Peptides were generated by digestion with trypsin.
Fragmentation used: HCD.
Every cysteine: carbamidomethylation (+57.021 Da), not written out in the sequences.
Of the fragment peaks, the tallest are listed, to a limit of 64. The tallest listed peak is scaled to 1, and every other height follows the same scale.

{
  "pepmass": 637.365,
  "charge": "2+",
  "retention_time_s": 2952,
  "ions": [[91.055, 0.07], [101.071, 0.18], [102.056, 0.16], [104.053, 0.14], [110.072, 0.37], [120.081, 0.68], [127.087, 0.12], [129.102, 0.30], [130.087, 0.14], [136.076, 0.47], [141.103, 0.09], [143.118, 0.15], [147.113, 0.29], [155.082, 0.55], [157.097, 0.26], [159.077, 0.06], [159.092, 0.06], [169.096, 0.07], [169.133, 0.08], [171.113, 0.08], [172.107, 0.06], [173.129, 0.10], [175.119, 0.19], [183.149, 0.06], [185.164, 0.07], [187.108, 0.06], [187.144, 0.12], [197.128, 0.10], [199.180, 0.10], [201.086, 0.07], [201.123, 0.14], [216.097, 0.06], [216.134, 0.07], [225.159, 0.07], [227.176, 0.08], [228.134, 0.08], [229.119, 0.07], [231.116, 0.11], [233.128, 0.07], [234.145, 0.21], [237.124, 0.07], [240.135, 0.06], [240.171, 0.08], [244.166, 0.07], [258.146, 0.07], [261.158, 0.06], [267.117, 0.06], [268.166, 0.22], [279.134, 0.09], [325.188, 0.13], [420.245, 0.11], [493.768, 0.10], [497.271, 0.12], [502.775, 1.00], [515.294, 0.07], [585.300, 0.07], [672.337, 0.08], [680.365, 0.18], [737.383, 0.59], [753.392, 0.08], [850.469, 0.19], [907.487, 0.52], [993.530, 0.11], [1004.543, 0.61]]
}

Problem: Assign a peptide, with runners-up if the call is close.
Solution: VGLPGLGPYSVSK (prob. 99%)

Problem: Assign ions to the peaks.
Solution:
mz,ion
127.087,internal PG-CO
129.102,a2
130.087,y1-NH3
136.076,immonium Y
143.118,internal GL-CO
147.113,y1
155.082,internal PG
157.097,b2
169.096,internal SV-H2O
171.113,internal GL
187.108,internal SV
216.134,y2-H2O
228.134,internal GLG
234.145,y2
268.166,internal GLP
325.188,internal GLPG
420.245,y4
493.768,y10-H2O^2+
502.775,y10^2+
585.300,internal PGLGPY
680.365,y6
737.383,y7
850.469,y8
907.487,y9
1004.543,y10

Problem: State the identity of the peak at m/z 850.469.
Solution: It is y8 at m/z 850.469: the last 8 residues (LGPYSVSK), charge 1+.

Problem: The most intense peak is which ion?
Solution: m/z 502.775 = y10^2+; the last 10 residues (PGLGPYSVSK), charge 2+.